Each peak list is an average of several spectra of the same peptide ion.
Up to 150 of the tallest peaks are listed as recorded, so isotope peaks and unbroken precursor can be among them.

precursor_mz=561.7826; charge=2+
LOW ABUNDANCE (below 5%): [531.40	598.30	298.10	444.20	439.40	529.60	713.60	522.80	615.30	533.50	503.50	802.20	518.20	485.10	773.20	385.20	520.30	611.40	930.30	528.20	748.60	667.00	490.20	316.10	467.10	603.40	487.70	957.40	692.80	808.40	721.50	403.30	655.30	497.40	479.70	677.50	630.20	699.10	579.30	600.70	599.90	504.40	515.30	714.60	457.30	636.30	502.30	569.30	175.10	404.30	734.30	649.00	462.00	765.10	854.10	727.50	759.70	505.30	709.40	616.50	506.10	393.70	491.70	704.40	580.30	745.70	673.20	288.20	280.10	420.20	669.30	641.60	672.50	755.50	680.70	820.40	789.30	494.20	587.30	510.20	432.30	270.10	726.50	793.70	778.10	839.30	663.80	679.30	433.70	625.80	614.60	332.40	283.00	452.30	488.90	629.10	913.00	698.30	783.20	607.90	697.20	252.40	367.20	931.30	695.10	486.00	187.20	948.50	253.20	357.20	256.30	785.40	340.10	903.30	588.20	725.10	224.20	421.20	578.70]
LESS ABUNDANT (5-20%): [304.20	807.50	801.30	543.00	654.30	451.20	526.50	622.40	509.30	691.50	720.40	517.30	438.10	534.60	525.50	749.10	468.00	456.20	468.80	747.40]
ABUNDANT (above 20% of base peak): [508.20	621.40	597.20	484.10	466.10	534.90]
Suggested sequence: EWSVLGFER (confidence 0.99)
Elemental formula: C52H75N13O15
Explained intensity: 42%
Source protein: Probable acid phosphatase SPBC4.06 (SPBC4.06, Q9USS6)
Protein positions: 72-80
Taxon: Schizosaccharomyces pombe
Order taken from the database: E1-W2
Labelled peaks: 175.10 is y1 | 304.20 is y2 | 451.20 is y3 | 508.20 is y4 | 621.40 is y5 | 720.40 is y6 | 807.50 is y7 | 316.10 is b2 | 502.30 is b4 | 615.30 is b5 | 603.40 is y5-18 | 298.10 is b2-18 | 385.20 is b3-18 | 654.30 is b6-18 | 801.30 is b7-18 | 452.30 is y3 13C | 509.30 is y4 13C | 622.40 is y5 13C | 655.30 is b6-18 13C | 721.50 is y6 13C | 802.20 is b7-18 13C | 808.40 is y7 13C

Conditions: The sample comes from Schizosaccharomyces pombe. Fragmentation by CID. Expect fragment mass errors of up to 0.5 m/z.